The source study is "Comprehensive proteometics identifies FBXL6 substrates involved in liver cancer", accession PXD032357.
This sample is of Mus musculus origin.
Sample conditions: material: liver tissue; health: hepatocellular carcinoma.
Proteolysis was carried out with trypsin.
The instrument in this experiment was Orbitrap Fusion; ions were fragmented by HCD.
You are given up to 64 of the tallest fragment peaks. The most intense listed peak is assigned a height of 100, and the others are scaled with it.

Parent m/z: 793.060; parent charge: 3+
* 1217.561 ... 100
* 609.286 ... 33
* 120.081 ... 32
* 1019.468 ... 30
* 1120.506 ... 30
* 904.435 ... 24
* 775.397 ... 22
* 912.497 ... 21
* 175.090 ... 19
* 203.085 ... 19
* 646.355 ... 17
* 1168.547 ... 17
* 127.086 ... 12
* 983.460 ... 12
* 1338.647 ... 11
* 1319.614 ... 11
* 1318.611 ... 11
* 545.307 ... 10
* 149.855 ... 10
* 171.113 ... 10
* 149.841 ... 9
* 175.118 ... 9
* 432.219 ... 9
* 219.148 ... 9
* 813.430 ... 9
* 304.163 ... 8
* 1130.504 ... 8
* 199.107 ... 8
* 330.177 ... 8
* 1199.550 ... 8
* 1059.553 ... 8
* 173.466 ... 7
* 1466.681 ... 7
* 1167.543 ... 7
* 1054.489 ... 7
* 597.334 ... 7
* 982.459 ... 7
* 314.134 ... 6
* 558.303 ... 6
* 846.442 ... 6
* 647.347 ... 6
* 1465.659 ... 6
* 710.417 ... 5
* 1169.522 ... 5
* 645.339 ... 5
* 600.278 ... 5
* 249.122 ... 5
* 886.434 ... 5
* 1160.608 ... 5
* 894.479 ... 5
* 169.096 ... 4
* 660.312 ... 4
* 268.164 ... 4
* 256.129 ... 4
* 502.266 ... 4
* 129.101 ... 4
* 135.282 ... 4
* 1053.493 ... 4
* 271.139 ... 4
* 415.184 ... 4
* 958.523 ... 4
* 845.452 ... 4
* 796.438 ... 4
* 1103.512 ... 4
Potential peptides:
* AMIK(gg)SPAVFTPTDEETIQER	very strong, 99%
Molecular formula: C102H165N27O36S
Calculated mass: 2376.1631 Da
Matched intensity: 74%
Backbone bonds with an ion: 16 of 19
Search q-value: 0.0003
Protein match: Interferon inducible GTPase 1C (Iigp1c, Q3UED7)
Residues: 337-356
Taxon: Mus musculus
Measured neutral mass: 2376.158 Da
Peak identities:
* 1217.561 ... 100 y10
* 609.286 ... 33 y10++
* 120.081 ... 32 immonium F
* 1019.468 ... 30 y8
* 1120.506 ... 30 y9
* 904.435 ... 24 y7
* 775.397 ... 22 y6
* 912.497 ... 21 b8
* 175.090 ... 19 a2
* 203.085 ... 19 b2
* 646.355 ... 17 y5
* 1168.547 ... 17 ?
* 127.086 ... 12 ?
* 983.460 ... 12 ?
* 1338.647 ... 11 ?
* 1319.614 ... 11 y11 13C
* 1318.611 ... 11 y11
* 545.307 ... 10 y4
* 149.855 ... 10 ?
* 171.113 ... 10 internal AV
* 149.841 ... 9 ?
* 175.118 ... 9 y1
* 432.219 ... 9 y3
* 219.148 ... 9 ?
* 813.430 ... 9 b7
* 304.163 ... 8 y2
* 1130.504 ... 8 ?
* 199.107 ... 8 internal TP
* 330.177 ... 8 internal K(gg)S
* 1199.550 ... 8 y10-H2O
* 1059.553 ... 8 b9
* 173.466 ... 7 ?
* 1466.681 ... 7 ?
* 1167.543 ... 7 ?
* 1054.489 ... 7 ?
* 597.334 ... 7 ?
* 982.459 ... 7 ?
* 314.134 ... 6 internal PTD
* 558.303 ... 6 b4
* 846.442 ... 6 ?
* 647.347 ... 6 ?
* 1465.659 ... 6 y12
* 710.417 ... 5 ?
* 1169.522 ... 5 ?
* 645.339 ... 5 b5
* 600.278 ... 5 y10-H2O++
* 249.122 ... 5 internal FT
* 886.434 ... 5 y7-H2O
* 1160.608 ... 5 b10
* 894.479 ... 5 b8-H2O
* 169.096 ... 4 internal PA
* 660.312 ... 4 ?
* 268.164 ... 4 internal PAV
* 256.129 ... 4 internal SPA
* 502.266 ... 4 ?
* 129.101 ... 4 ?
* 135.282 ... 4 ?
* 1053.493 ... 4 ?
* 271.139 ... 4 b4-NH3++
* 415.184 ... 4 internal TPTD
* 958.523 ... 4 ?
* 845.452 ... 4 ?
* 796.438 ... 4 ?
* 1103.512 ... 4 ?